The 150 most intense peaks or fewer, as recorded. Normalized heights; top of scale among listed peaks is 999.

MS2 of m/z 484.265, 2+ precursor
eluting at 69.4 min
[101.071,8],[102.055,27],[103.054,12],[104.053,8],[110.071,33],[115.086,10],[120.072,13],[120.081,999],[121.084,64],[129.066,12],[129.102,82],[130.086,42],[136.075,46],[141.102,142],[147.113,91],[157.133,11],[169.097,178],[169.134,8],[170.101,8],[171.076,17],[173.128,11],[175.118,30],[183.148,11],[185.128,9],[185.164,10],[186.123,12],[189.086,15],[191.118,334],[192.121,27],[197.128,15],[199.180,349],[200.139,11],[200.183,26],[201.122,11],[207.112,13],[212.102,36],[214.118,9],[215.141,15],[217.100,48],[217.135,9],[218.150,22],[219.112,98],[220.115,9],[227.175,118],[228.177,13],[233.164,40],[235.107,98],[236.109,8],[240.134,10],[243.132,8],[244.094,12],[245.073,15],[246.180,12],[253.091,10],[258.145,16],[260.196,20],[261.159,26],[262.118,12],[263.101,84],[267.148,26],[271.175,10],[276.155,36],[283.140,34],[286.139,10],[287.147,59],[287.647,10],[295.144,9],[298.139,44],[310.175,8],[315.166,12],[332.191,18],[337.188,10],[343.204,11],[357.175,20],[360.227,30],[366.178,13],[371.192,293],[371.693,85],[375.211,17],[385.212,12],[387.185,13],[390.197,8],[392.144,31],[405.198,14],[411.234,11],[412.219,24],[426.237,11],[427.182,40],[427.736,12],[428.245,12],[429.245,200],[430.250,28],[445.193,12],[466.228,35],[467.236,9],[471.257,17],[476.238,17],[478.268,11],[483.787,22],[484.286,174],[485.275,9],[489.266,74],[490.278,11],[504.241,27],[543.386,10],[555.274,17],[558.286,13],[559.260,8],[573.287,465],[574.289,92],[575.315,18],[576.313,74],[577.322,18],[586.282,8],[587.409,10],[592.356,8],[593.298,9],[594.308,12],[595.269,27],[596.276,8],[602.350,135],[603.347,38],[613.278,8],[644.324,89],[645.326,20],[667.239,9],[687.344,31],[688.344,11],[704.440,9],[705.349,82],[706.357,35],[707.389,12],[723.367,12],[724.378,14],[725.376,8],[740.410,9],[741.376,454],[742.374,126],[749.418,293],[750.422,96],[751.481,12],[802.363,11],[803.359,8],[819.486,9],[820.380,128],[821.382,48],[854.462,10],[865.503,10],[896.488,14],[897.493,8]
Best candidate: AFFLENVK 99%
Modified residues: none
Chemical formula: C47H70N10O12
Matched intensity: 33%
Backbone bonds with an ion: 7 of 7
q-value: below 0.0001
Precursor neutral mass: 966.515 Da
Residues the ladder does not order: none
Assigned peaks:
147.11  y1
246.18  y2
360.23  y3
489.27  y4
602.35  y5
749.42  y6
375.21  y6^2
896.49  y7
219.11  b2
366.18  b3
129.10  y1-H2O
130.09  y1-NH3
471.26  y4-H2O
191.12  a2
357.18  internal LEN
504.24  internal FLEN
102.06  imm E
120.08  imm F
121.08  imm F iso1
192.12  a2 iso1
220.12  b2 iso1
750.42  y6 iso1
897.49  y7 iso1

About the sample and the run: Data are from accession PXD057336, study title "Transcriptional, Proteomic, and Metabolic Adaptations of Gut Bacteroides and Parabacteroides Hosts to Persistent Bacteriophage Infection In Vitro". enzyme=trypsin. The instrument in this experiment was Orbitrap Exploris 480; ions were fragmented by HCD.